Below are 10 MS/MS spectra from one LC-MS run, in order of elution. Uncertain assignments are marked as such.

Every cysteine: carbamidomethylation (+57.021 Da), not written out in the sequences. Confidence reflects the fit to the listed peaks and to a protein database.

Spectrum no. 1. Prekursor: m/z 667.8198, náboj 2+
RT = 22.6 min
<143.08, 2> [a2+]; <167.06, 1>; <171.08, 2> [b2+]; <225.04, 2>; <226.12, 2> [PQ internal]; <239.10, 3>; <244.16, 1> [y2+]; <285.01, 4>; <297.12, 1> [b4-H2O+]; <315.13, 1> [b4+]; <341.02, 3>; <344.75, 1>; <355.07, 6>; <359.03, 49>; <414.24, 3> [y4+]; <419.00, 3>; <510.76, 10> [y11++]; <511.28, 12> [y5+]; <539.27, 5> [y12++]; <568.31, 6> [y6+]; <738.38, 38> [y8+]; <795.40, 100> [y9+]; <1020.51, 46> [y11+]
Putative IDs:
1) GP(+15.99)SGPQGP(+15.99)GGPP(+15.99)GPK | 70%
2) anything else | 30%

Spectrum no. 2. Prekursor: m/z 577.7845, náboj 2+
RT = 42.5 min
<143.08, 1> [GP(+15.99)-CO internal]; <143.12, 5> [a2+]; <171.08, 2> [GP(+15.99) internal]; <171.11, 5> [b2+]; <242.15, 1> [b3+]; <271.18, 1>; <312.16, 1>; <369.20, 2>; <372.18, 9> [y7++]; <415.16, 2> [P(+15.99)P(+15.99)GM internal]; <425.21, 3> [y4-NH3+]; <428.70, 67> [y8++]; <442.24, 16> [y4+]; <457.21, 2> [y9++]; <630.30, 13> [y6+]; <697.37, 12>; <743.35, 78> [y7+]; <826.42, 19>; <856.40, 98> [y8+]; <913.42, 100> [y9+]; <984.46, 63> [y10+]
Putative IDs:
1) GLAGP(+15.99)P(+15.99)GMP(+15.99)GPR | 70%
2) anything else | 30%

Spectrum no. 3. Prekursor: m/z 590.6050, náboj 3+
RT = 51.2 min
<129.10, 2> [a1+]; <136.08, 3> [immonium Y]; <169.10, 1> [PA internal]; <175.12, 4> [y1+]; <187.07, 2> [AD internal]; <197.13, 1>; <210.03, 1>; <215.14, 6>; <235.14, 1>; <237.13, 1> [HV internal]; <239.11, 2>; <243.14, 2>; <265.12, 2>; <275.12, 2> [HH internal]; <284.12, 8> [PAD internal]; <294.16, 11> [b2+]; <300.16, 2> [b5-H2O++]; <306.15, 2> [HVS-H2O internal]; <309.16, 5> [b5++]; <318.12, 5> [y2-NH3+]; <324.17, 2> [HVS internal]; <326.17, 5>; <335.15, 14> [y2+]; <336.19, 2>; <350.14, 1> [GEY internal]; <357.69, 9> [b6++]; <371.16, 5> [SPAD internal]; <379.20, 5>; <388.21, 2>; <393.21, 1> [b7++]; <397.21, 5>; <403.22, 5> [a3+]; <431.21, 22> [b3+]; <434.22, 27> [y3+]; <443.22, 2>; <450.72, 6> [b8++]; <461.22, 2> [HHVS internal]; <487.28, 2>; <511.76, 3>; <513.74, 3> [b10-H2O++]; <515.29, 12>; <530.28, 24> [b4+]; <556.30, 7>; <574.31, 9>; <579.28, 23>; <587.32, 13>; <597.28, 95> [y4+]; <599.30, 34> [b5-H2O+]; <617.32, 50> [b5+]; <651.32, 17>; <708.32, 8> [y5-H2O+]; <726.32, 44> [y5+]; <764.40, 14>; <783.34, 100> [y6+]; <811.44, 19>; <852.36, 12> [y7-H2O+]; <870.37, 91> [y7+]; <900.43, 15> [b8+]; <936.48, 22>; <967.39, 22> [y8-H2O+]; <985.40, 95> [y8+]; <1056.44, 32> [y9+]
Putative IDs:
1) (+43.01)-LHHVSPADSGEYVCR | 90%

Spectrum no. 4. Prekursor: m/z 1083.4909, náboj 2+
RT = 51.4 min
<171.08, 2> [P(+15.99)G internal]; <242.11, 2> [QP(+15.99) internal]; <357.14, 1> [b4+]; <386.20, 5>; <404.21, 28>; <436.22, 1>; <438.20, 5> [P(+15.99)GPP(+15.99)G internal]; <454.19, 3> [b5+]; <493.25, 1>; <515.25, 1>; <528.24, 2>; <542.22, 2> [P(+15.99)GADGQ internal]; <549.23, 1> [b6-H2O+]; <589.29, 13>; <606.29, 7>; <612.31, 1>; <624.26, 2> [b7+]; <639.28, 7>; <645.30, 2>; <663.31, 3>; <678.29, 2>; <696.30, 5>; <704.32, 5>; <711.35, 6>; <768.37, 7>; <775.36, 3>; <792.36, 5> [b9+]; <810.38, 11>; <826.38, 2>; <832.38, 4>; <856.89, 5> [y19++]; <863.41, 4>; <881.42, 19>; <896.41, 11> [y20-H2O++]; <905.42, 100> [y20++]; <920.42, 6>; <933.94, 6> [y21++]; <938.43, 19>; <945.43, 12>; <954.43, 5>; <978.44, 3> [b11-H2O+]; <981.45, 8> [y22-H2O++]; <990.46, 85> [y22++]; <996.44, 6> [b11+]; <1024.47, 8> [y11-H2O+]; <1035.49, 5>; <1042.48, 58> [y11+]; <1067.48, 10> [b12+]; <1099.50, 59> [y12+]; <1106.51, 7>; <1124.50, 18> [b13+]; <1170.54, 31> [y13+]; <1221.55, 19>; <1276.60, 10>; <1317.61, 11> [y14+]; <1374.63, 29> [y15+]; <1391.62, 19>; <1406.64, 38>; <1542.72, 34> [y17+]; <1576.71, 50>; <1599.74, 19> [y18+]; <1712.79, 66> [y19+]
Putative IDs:
1) GEP(+15.99)GPP(+15.99)GPAGFAGP(+15.99)P(+15.99)GADGQP(+15.99)GAK | 40%
2) anything else | 60%

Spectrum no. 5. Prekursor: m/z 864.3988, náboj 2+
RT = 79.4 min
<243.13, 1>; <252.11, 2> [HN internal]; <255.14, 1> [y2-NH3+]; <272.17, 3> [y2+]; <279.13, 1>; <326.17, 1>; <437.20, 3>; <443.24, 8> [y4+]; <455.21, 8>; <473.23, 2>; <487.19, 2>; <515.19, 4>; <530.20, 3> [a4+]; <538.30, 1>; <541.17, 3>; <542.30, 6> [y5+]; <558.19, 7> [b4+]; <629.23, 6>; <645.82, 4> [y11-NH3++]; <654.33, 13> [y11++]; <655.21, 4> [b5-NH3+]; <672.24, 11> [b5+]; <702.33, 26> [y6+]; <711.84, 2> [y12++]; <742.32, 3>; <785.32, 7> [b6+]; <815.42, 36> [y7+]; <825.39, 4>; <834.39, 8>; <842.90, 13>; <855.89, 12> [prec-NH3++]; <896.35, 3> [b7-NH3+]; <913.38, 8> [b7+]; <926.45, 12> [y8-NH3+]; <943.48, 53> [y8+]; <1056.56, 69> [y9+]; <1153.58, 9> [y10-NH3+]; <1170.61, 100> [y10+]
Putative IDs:
1) (+43.01)-DFDHNLQLCVGNPR | 85%
2) anything else | 15%

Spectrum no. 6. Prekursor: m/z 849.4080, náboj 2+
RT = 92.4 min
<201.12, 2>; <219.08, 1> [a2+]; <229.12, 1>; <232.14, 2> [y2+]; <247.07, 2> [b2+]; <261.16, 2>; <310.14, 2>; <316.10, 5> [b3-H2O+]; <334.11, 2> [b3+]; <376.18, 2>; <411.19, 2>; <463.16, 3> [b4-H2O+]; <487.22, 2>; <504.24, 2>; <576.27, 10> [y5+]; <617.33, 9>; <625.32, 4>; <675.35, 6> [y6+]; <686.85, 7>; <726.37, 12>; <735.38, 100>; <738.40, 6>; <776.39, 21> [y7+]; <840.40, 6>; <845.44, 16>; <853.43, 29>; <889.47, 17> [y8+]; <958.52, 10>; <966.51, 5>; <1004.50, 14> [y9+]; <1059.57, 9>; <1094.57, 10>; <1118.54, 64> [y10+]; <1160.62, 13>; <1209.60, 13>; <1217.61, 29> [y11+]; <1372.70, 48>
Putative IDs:
1) N(+0.98)MSFVNDLTVTQDGR | 90%

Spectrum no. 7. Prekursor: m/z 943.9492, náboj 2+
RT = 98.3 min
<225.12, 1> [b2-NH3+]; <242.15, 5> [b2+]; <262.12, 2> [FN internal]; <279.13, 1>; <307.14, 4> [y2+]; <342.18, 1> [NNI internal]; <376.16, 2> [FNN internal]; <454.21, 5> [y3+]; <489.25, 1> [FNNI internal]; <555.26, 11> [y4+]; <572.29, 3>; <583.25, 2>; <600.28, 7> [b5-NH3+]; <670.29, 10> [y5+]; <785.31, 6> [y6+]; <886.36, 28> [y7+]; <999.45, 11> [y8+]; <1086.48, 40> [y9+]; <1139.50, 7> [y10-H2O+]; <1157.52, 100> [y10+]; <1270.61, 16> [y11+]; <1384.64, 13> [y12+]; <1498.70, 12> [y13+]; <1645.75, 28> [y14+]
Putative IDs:
1) LQFNNIASITDDTFCK | 99%

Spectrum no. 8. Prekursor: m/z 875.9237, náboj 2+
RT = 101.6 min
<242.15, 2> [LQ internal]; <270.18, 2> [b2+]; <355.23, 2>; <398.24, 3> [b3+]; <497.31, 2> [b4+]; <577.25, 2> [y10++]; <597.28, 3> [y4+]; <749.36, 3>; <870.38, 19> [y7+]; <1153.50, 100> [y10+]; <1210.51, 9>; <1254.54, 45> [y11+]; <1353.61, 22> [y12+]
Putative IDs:
1) (+43.01)-LLQVTPADSGEYVCR | 35%
2) anything else | 65%

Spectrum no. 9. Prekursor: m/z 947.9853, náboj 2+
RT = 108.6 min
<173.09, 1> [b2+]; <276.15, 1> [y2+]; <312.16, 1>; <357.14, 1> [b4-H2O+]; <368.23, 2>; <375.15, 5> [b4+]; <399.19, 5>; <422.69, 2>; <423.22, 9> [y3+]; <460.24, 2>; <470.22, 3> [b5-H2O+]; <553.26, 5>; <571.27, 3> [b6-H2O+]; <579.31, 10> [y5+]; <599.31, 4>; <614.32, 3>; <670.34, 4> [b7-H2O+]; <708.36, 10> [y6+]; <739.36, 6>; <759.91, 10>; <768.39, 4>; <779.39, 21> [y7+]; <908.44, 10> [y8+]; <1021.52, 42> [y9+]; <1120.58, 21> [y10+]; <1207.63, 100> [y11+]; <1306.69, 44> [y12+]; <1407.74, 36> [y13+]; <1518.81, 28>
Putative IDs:
1) TASN(+0.98)LTVSVLEAEGVFEK | 90%

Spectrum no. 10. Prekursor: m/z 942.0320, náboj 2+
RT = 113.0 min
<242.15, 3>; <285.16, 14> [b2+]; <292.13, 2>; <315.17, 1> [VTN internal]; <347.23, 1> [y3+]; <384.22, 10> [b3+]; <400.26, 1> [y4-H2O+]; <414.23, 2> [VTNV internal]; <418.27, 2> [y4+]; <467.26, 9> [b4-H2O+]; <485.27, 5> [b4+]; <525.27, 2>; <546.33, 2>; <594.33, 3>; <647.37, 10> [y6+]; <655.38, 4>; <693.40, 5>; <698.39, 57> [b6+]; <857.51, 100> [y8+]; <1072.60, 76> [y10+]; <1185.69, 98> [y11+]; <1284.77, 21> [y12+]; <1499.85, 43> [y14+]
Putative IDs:
1) (+43.01)-LQVTNVLSQPLTQATVK | 85%
2) anything else | 15%

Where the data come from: The material is from Homo sapiens. The study asks whether the tumor extracellular matrix directly educates tumor-associated macrophage phenotypes in ovarian cancer omental metastasis. Patient metastatic tissues were decellularized, and their ECM composition was profiled by ECM-focused proteomics; these profiles were grouped into ECM composition groups and related to disease score and immune cell counts. Monocytes were then cultured on the decellularized tissues. Sample details: clinical group: ovarian cancer metastasis; extract: ECM enrichment, urea solubilization, trypsin digest. Digestion: trypsin. Source instrument: Q Exactive.